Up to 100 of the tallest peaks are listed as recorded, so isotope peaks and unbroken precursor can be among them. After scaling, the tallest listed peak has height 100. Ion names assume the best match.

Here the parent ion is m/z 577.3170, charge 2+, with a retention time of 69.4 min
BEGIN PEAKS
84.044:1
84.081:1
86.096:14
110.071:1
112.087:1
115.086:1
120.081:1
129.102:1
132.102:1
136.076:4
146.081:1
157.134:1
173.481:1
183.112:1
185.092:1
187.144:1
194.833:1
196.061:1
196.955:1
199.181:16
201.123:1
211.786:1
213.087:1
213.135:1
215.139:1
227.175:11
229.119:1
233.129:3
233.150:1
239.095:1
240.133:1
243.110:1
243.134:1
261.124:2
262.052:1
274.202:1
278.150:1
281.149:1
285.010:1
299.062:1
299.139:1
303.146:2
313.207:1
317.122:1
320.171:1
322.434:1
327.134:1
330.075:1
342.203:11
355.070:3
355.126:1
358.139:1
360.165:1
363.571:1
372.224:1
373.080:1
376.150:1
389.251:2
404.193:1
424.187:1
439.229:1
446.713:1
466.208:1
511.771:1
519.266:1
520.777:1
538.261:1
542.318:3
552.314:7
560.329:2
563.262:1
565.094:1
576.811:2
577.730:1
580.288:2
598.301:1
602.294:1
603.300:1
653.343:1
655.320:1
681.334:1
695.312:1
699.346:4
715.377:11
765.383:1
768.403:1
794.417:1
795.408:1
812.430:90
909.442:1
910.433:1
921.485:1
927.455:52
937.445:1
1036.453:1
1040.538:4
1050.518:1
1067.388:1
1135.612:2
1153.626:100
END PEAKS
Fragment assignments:
y1 +L: 132.102
y2 +T: 233.150
y3 +R: 389.251
y4 +Y: 552.314
y5 +Y: 715.377
y6 +P: 812.430
y7 +D: 927.455
y8 +L: 1040.538
y8++: 520.777
b2 +LL: 227.175
b3 +D: 342.203
b6 +PYY: 765.383
b7 +R: 921.485
b8++ +T: 511.771
y2-H2O: 215.139
y3-NH3: 372.224
y6-H2O: 794.417
y6-NH3: 795.408
y7-H2O: 909.442
y7-NH3: 910.433
a2: 199.181
prec: 1153.626
internal-DP-CO: 185.092
internal-LD-CO: 201.123
internal-DP: 213.087
internal-LD: 229.119
internal-PY-CO: 233.129
internal-PY: 261.124
internal-YY-CO: 299.139
internal-YR: 320.171
internal-YY: 327.134
internal-DPY: 376.150
internal-PYY: 424.187
internal-PYYR: 580.288
internal-PYYRT: 681.334
imm L/I: 86.096
imm R-NH3: 112.087
imm Y: 136.076
Matches:
- LLDPYYRTL (prob. 80%)
- LLDPYYRTI (prob. 20%)
I/L variants: identical fragment masses.

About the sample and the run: Taxonomy: Homo sapiens. Note that the peptides were measured with no protease digestion. Measured on Orbitrap Fusion.